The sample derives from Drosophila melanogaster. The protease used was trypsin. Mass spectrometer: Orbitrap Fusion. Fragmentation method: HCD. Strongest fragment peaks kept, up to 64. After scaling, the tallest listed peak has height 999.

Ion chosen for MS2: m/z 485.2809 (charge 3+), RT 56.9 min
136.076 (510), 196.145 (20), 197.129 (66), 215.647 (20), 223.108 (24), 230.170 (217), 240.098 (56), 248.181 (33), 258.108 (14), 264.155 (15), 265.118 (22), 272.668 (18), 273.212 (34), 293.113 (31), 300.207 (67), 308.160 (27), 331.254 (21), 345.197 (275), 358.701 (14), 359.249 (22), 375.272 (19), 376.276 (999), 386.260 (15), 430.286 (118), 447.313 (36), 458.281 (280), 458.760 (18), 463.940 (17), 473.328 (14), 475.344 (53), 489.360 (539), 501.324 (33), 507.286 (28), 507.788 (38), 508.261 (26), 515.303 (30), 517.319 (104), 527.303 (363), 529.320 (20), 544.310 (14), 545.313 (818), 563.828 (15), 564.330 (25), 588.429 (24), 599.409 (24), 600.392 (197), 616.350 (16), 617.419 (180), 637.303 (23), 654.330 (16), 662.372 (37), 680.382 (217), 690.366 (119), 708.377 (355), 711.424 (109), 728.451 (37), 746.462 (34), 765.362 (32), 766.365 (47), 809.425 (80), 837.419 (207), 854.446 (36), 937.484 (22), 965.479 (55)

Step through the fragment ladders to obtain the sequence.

In neutral form, the 3+ precursor at m/z 485.2809 has a mass of 1452.821 Da.

The y series is read from the C-terminus and starts from water plus a proton (19.018):
y1 376.276: +357.258 = K(+229.16)
y2 489.360: +113.084 = L/I
y3 617.419: +128.059 = Q
y4 746.462: +129.043 = E
How far from the last y ion to MH+? 707.37 = a gap of unknown composition

From a start of one proton (1.007), the b ions read from the N-terminal end:
b1 345.197: +344.190 = D with the terminal +229.16
b2 458.281: +113.084 = L/I
b3 545.313: +87.032 = S
b4 708.377: +163.064 = Y
b5 837.419: +129.042 = E
b6 965.479: +128.060 = Q
Mass difference, last b ion to MH+ minus H2O: 470.34 = a gap consistent with K(+229.16) + L/I

We match the spectrum to (+229.16)-DISYEQLK(+229.16), calculated mass 1452.823 Da. The ladders do not distinguish L from I.

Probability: 0.99
Interpreted peaks: 136.076: imm(Y), 230.170: tag ion, 240.098: int EQ-18, 258.108: int EQ, 265.118: int YE-28, 293.113: int YE, 345.197: b1, 359.249: y1-17, 376.276: y1, 430.286: a2, 458.281: b2, 489.360: y2, 517.319: a3, 527.303: b3-18, 545.313: b3, 599.409: y3-18, 600.392: y3-17, 617.419: y3, 680.382: a4, 690.366: b4-18, 708.377: b4, 728.451: y4-18, 746.462: y4, 809.425: a5, 837.419: b5, 937.484: a6, 965.479: b6